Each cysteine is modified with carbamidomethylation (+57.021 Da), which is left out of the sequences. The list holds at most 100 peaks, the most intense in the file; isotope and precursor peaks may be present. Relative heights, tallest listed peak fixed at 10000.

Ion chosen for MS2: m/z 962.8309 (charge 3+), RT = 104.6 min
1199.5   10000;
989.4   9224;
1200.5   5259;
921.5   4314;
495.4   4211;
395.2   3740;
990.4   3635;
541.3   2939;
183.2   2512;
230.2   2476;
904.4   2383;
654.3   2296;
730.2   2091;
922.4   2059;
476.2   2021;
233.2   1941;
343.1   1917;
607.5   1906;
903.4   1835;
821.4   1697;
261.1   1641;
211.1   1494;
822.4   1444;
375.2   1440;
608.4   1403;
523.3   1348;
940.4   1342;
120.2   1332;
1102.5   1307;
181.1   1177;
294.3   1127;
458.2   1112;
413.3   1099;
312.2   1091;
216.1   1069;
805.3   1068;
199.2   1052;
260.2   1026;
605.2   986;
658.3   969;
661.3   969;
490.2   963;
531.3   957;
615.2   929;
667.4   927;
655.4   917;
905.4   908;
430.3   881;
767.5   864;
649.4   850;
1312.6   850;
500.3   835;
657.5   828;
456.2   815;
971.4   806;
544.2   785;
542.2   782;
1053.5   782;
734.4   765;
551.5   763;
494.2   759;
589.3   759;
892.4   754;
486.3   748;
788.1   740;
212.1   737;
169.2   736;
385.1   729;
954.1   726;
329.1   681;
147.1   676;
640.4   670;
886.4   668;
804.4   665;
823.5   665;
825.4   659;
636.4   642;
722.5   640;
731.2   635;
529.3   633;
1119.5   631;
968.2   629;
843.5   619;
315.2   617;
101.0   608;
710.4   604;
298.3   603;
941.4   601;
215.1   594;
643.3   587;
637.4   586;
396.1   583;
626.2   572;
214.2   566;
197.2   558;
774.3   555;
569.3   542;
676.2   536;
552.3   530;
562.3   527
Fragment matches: 147.1 y1, 260.2 y2, 490.2 y4, 605.2 y5, 734.4 y6, 821.4 y7, 892.4 y8, 989.4 y9, 495.4 y9²⁺, 1102.5 y10, 1199.5 y11, 1312.6 y12, 261.1 b2, 476.2 b4, 921.5 b8, 1119.5 b10, 788.1 b14²⁺, 971.4 y9-H2O, 458.2 b4-H2O, 589.3 b5-H2O, 805.3 b7-NH3, 903.4 b8-H2O, 904.4 b8-NH3, 722.5 b13-H2O²⁺, 233.2 a2, 375.2 y3 or b3, 905.4 b8-NH3+i, 922.4 b8+i, 990.4 y9+i, 1200.5 y11+i
Leading candidate: FINTMSQVPTITQLLPLPASEDDDLK (0.99)
Mods: none
Theoretical neutral mass: 2885.4732 Da
Matched intensity: 48%
Neutral mass: 2885.471 Da
Order not fixed by the main ion series: F1-I2, N3-T4, M5-V8, P9-T10, I11-L14

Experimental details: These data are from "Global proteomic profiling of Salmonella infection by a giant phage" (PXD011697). organism=Salmonella phage SPN3US. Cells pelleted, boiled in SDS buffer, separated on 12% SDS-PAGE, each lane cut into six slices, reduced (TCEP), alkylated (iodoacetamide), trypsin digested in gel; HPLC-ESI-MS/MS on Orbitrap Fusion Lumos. Recorded for this sample: material: cells; medium: M9CA medium with glucose. The protein sample was treated with trypsin for digestion. The mass spectrometer was Orbitrap Fusion Lumos. Expect fragment mass errors of up to 0.5 m/z.